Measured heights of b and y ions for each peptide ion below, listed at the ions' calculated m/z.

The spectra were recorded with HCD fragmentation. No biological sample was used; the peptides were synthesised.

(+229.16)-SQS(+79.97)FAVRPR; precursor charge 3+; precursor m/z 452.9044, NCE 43
136.589=0.02 [y(2)(2+)];
175.119=0.75 [y(1)];
214.640=0.03 [y(3)(2+)];
264.174=0.09 [y(4)(2+)];
272.172=1.00 [y(2)];
299.693=0.12 [y(5)(2+)];
373.227=0.16 [y(6)(2+)];
428.273=0.06 [y(3)];
445.261=0.79 [b(2)];
598.378=0.11 [y(5)];
745.447=0.04 [y(6)]

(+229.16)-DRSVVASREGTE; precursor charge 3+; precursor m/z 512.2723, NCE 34
148.060=0.48 [y(1)];
249.108=0.18 [y(2)];
251.153=0.72 [b(2)(2+)];
294.669=0.33 [b(3)(2+)];
344.203=0.14 [b(4)(2+)];
345.197=0.32 [b(1)];
393.737=0.16 [b(5)(2+)];
424.709=0.04 [y(8)(2+)];
429.256=0.17 [b(6)(2+)];
472.772=0.16 [b(7)(2+)];
550.822=0.04 [b(8)(2+)];
591.273=0.06 [y(5)];
595.810=0.46 [y(11)(2+)];
678.305=0.35 [y(6)];
749.342=1.00 [y(7)];
848.411=0.42 [y(8)];
947.479=0.16 [y(9)];
1034.511=0.17 [y(10)]

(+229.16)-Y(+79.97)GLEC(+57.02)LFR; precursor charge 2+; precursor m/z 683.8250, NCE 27
175.119=1.00 [y(1)];
322.187=0.26 [y(2)];
435.271=0.14 [y(3)];
473.200=0.20 [b(1)];
530.221=0.06 [b(2)];
595.302=0.53 [y(4)];
643.305=0.20 [b(3)];
724.345=0.10 [y(5)];
772.348=0.53 [b(4)];
894.450=0.10 [y(7)];
932.379=0.21 [b(5)];
1045.463=0.24 [b(6)];
1192.531=0.21 [b(7)]

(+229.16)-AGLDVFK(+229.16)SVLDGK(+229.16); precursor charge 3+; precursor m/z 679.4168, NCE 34
120.081=0.01 [F immonium];
301.207=0.09 [b(1)];
358.229=0.04 [b(2)];
376.276=0.16 [y(1)];
433.297=1.00 [y(2)];
471.313=0.06 [b(3)];
548.324=0.34 [y(3)];
586.340=0.31 [b(4)];
595.371=0.20 [b(7)(2+)];
602.887=0.09 [y(7)(2+)];
638.887=0.19 [b(8)(2+)];
661.408=0.34 [y(4)];
676.421=0.12 [y(8)(2+)];
685.408=0.05 [b(5)];
688.421=0.40 [b(9)(2+)];
725.955=0.41 [y(9)(2+)];
744.963=0.32 [b(10)(2+)];
760.477=0.05 [y(5)];
783.469=0.06 [y(10)(2+)];
802.477=0.92 [b(11)(2+)];
840.011=0.06 [y(11)(2+)];
847.509=0.10 [y(6)];
868.522=0.09 [y(12)(2+)]

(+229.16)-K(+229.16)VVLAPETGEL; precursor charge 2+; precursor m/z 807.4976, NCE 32
132.102=0.03 [y(1)];
261.145=0.03 [y(2)];
318.166=0.02 [y(3)];
419.214=0.07 [y(4)];
485.347=1.00 [b(5)(2+)];
533.873=0.06 [b(6)(2+)];
587.428=0.21 [b(1)];
598.394=0.50 [b(7)(2+)];
645.309=0.23 [y(6)];
648.918=0.24 [b(8)(2+)];
677.429=0.22 [b(9)(2+)];
686.497=0.20 [b(2)];
716.346=0.04 [y(7)];
741.950=0.26 [b(10)(2+)];
785.565=0.34 [b(3)];
898.649=0.47 [b(4)];
969.686=0.58 [b(5)];
1195.781=0.08 [b(7)];
1353.851=0.01 [b(9)]

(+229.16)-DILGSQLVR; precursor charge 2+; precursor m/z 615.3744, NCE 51
175.119=0.58 [y(1)];
274.187=0.06 [y(2)];
345.197=1.00 [b(1)];
387.271=0.03 [y(3)];
458.281=0.61 [b(2)];
571.365=0.28 [b(3)];
628.387=0.35 [b(4)];
659.383=0.04 [y(6)];
715.419=0.12 [b(5)];
772.468=0.03 [y(7)];
843.477=0.04 [b(6)];
885.552=0.06 [y(8)]

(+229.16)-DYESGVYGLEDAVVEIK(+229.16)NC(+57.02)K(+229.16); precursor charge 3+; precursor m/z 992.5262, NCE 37
345.197=0.76 [b(1)];
376.276=0.40 [y(1)];
504.307=0.16 [y(4)(2+)];
508.260=0.27 [b(2)];
536.306=0.29 [y(2)];
560.849=0.32 [y(5)(2+)];
625.371=0.24 [y(6)(2+)];
637.303=0.62 [b(3)];
650.349=0.49 [y(3)];
674.905=0.31 [y(7)(2+)];
724.335=0.23 [b(4)];
724.439=0.09 [y(8)(2+)];
759.958=0.39 [y(9)(2+)];
781.357=0.61 [b(5)];
817.471=0.08 [y(10)(2+)];
880.425=1.00 [b(6)];
881.992=0.07 [y(11)(2+)];
967.045=0.07 [y(13)(2+)];
1007.607=0.34 [y(4)];
1043.488=0.37 [b(7)];
1048.577=0.11 [y(14)(2+)];
1100.510=0.38 [b(8)];
1120.691=0.17 [y(5)];
1126.622=0.03 [y(16)(2+)];
1163.615=0.04 [b(17)(2+)];
1213.594=0.12 [b(9)];
1249.734=0.25 [y(6)];
1342.636=0.07 [b(10)];
1348.802=0.17 [y(7)];
1457.663=0.10 [b(11)]

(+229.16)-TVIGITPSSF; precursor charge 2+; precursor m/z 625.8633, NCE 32
166.086=0.15 [y(1)];
253.118=0.15 [y(2)];
331.218=0.04 [b(1)];
340.150=0.03 [y(3)];
430.286=0.07 [b(2)];
437.203=0.37 [y(4)];
538.251=0.07 [y(5)];
600.392=0.33 [b(4)];
713.476=0.50 [b(5)];
814.524=1.00 [b(6)];
998.608=0.08 [b(8)]

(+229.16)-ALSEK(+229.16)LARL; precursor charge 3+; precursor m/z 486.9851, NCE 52
132.102=0.05 [y(1)];
288.203=0.10 [y(2)];
301.207=1.00 [b(1)];
359.240=0.27 [y(3)];
414.291=0.61 [b(2)];
415.295=0.11 [y(5)(2+)];
472.324=0.09 [y(4)];
479.816=0.04 [y(6)(2+)];
494.316=0.33 [b(5)(2+)];
501.323=0.49 [b(3)];
523.332=0.08 [y(7)(2+)];
630.366=0.37 [b(4)];
1045.657=0.03 [y(7)]